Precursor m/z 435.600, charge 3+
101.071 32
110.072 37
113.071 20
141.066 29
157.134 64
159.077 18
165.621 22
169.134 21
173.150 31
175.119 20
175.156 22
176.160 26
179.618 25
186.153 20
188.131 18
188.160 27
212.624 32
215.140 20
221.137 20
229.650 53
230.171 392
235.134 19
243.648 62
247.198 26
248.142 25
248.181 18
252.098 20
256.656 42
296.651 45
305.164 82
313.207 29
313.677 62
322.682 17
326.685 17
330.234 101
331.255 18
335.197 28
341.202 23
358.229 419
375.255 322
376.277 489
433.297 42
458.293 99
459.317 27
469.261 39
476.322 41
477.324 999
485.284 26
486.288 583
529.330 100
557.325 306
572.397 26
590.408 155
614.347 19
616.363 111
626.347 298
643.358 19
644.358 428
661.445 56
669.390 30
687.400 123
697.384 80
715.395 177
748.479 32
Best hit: [TMT6plex]-QQASAITK[TMT6plex] (strong, 90%)
Formula: C51[13C]8H103N13[15N]2O17 | Calculated mass: 1303.7865 Da | Bonds covered: 7 of 7 | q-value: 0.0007 | Precursor neutral mass: 1303.778 Da
What each peak is: 101.071 -> Imm-Q, 141.066 -> int(AS-H2O), 159.077 -> int(AS), 215.140 -> int(IT), 230.171 -> whole tag, 330.234 -> a1, 358.229 -> b1, 376.277 -> y1, 458.293 -> a2, 459.317 -> y2-H2O, 469.261 -> b2-NH3, 477.324 -> y2, 486.288 -> b2, 529.330 -> a3, 557.325 -> b3, 572.397 -> y3-H2O, 590.408 -> y3, 616.363 -> a4, 626.347 -> b4-H2O, 644.358 -> b4, 661.445 -> y4, 687.400 -> a5, 697.384 -> b5-H2O, 715.395 -> b5, 748.479 -> y5

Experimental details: Species of origin: Mus musculus. Recorded for this sample: material: skeletal muscle. The protease used was trypsin. Data were collected on Q Exactive HF.